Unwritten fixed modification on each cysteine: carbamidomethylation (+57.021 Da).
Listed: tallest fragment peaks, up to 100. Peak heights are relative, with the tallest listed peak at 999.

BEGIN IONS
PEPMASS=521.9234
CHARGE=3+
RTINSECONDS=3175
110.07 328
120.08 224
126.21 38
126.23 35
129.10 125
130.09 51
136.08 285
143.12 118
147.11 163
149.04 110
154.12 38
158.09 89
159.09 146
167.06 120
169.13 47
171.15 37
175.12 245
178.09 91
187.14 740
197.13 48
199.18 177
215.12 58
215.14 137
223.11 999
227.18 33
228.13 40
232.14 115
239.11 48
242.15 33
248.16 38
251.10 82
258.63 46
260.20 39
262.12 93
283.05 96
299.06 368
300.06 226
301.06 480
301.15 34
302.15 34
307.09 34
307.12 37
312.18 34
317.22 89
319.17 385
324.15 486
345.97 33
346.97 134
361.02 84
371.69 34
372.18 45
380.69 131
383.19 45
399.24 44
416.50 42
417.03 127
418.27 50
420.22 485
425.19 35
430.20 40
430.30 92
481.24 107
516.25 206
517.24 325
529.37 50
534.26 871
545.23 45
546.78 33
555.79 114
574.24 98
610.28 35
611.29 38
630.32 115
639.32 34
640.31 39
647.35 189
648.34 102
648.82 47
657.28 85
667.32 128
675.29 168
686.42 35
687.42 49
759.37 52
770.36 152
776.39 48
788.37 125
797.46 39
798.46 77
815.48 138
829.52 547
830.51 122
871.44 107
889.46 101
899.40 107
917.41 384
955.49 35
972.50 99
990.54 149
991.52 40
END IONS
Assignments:
mz,ion
175.12,y1+
232.14,y2+
319.17,y3+
420.22,y4+
534.26,y5+
647.35,y6+
776.39,y7+
251.10,b2+
574.24,b4+
675.29,b5+
788.37,b6+
917.41,b7+
158.09,y1-NH3+
215.12,y2-NH3+
302.15,y3-NH3+
517.24,y5-NH3+
258.63,y5-H2O++
630.32,y6-NH3+
759.37,y7-NH3+
972.50,y9-H2O+
555.79,y10-NH3++
648.82,y11-NH3++
657.28,b5-H2O+
770.36,b6-H2O+
899.40,b7-H2O+
223.11,a2+
516.25,parent-NH3+++
228.13,internal-IN
239.11,internal-HT
324.15,internal-WH
425.19,internal-WHT
481.24,internal-HTLE
110.07,H immonium
136.08,Y immonium
159.09,W immonium
Peptide call: SYWHTLEINTSGR (99%)
Modifications: none
Monoisotopic mass: 1562.7478 Da
Precursor mass error: +0.4 ppm
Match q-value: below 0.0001
Source protein: Large ribosomal subunit protein uL18m (mRpL18, Q9XY36)
Position in protein: 58-70
Neutral mass: 1562.748 Da
Order not fixed by the main ion series: S1-Y2, W3-H4
Probable second peptide in the scan: TISNVVIGLK, 2+, precursor 522.33. Ions: y1+ 147.11, b2+ 215.14, y2+ 260.20, y3+ 317.22, y4+ 430.30, y5+ 529.37, y8+ 829.52

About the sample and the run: Organism of origin: Drosophila melanogaster. The sample: material: flight muscle. The peptides come from proteins digested with trypsin. These are HCD spectra acquired on Q Exactive HF.